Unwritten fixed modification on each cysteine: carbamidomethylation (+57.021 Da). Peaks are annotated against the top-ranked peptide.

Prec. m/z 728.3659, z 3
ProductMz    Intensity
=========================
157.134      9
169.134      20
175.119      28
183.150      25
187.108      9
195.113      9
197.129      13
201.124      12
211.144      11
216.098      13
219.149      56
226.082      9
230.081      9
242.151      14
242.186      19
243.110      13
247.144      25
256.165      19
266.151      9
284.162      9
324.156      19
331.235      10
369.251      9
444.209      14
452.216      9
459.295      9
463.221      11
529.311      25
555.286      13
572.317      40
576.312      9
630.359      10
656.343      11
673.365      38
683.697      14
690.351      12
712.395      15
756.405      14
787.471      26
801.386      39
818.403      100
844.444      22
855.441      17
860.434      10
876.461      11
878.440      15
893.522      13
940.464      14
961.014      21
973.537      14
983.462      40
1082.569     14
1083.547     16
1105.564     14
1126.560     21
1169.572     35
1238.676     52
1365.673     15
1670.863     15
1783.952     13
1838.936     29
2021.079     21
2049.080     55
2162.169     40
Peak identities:
  175.119 y1 +R
  572.317 y4 +PK[Carbamyl]E
  673.365 y5 +T
  983.462 y7 +YM[Oxidation]
  1169.572 y9 +SV
  1365.673 y11 +PV
  247.144 b2 +FV
  463.221 b4 +TD
  576.312 b5 +L
  690.351 b6 +N
  818.403 b7 +Q
  940.464 b16²⁺
  555.286 y4-NH3
  656.343 y5-NH3
  756.405 y6-CH4SO
  1105.564 y9-CH4SO
  801.386 b7-NH3
  1083.547 b10-H2O
  219.149 a2
  266.151 internal-PVS-H2O
  284.162 internal-PVS
  444.209 internal-TDLN
Candidate: FVTDLNQPVSVYM[Oxidation]TPK[Carbamyl]ER [very likely, 90%]
Modified residues: oxidation on M13 and carbamylation on K16 | Precursor error: +1.4 ppm | Explained intensity: 43% | Cleavages seen: 11 of 17 | From protein: Inosine-5'-monophosphate dehydrogenase (guaB, A0A330EP11) | Species: Enterobacter cloacae | Measured neutral mass: 2182.076 Da

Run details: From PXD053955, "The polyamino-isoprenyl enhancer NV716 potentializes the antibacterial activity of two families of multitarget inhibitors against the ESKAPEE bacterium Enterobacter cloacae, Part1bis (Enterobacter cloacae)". The origin of the sample is Enterobacter cloacae. Sample conditions: strain: ATCC 23355; material: cell lysate; extract: streptavidin enrichment of click-labelled proteins. Proteins were digested with trypsin. Data acquired on Q Exactive Plus. Processing: isotope clusters collapsed and converted to charge 1; other peaks left as measured.